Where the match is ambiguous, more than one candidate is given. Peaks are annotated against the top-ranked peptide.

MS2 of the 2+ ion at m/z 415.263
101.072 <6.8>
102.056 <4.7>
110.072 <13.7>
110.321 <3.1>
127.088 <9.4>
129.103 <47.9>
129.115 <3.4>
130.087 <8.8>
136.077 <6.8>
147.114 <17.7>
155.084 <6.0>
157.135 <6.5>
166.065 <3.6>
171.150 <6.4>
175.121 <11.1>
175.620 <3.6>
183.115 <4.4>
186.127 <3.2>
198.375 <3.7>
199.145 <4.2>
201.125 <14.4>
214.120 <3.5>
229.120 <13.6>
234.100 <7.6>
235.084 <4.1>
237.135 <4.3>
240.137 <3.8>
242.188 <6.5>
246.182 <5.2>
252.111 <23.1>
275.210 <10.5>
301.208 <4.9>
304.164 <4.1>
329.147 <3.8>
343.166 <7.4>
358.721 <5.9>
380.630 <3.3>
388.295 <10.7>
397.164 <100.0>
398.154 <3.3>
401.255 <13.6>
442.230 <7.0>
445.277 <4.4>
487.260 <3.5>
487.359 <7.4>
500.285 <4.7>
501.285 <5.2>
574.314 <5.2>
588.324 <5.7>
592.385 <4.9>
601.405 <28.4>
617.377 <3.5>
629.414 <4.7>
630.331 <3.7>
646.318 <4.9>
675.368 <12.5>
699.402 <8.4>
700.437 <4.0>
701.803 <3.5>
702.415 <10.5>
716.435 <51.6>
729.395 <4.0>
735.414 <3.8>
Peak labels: [(147.114, "y1"), (275.210, "y2"), (388.295, "y3"), (487.359, "y4"), (601.405, "y5"), (301.208, "y5^2"), (716.435, "y6"), (358.721, "y6^2"), (229.120, "b2"), (343.166, "b3"), (442.230, "b4"), (129.103, "y1-18"), (130.087, "y1-17"), (699.402, "y6-17"), (201.125, "a2"), (329.147, "int(DNV)")]
Likeliest peptide: LDNVLKK
Est. probability: 99%
Modifications: none
Chemical formula: C37H68N10O11
Calculated mass: 828.5069 Da
Matched intensity: 40%
Order taken from the database: none

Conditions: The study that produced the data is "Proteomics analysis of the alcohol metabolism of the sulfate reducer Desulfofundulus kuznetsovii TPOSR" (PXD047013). The sample analysed here came from Desulfofundulus sp. TPOSR. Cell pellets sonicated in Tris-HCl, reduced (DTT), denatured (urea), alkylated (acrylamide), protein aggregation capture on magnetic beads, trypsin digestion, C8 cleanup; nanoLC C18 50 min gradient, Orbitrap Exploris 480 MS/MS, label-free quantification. Recorded for this sample: strain: TPOSR (DSM 110707); genome: GCF_011393055.1; material: cells; treatment: methanol (20 mM) as electron donor; time: mid-exponential phase. Digestion enzyme: trypsin. Instrument used: Orbitrap Exploris 480. Fragmentation used: HCD.